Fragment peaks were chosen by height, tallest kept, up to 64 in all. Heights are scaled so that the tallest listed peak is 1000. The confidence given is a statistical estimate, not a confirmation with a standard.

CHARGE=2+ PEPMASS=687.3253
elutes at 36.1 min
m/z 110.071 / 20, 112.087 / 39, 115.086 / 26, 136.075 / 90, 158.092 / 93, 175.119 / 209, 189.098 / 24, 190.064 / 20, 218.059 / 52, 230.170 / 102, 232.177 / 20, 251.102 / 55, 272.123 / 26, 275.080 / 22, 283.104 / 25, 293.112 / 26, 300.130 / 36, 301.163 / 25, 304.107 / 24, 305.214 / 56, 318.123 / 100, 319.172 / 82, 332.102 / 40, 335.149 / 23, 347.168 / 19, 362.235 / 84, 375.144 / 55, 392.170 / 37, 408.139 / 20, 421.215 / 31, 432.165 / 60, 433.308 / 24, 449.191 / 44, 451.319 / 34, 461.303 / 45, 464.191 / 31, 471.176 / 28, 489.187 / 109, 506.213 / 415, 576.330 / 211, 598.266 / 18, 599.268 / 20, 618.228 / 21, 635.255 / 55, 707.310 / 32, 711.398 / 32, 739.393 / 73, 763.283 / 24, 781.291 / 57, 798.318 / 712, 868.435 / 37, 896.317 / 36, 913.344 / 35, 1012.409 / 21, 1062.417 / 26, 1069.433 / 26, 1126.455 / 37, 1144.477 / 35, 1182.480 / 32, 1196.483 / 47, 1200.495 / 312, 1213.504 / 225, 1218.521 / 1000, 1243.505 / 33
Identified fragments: Imm-R-NH3 112.087, Imm-Y 136.075, y1-NH3 158.092, y1 175.119, GC(+57.02)-CO internal 190.064, GC(+57.02) internal 218.059, GGC(+57.02) internal 275.080, YE internal 293.112, intact tag 305.214, y2-NH3 318.123, GGGC(+57.02) internal 332.102, y2 335.149, b1 362.235, y3-NH3 375.144, y3 392.170, DYE internal 408.139, y4-NH3 432.165, a2 433.308, y4 449.191, b2 461.303, y5-NH3 489.187, y5 506.213, b3 576.330, y6-NH3 618.228, y6 635.255, a4 711.398, b4 739.393, y7-NH3 781.291, y7 798.318, b5 868.435, y8-NH3 896.317, y8 913.344, y9 1012.409
Best candidate: (+304.21)-GVDYEGGGC(+57.02)R
Estimated probability: 99%
Modifications: a TMTpro tag on the N-terminus and carbamidomethylation on C9
Monoisotopic mass: 1372.6366 Da
Backbone bonds with an ion: 9 of 9
Species: Mus musculus
Stretches of unproven order: none

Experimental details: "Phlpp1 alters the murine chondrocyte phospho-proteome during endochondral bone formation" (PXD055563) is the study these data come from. Sample organism: Mus musculus. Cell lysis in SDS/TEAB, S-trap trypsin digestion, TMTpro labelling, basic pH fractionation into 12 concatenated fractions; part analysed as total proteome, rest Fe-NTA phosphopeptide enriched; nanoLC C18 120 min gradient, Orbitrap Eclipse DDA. Conditions of this sample: material: chondrocytes; extract: total protein (unenriched); fraction: 01. enzyme=trypsin.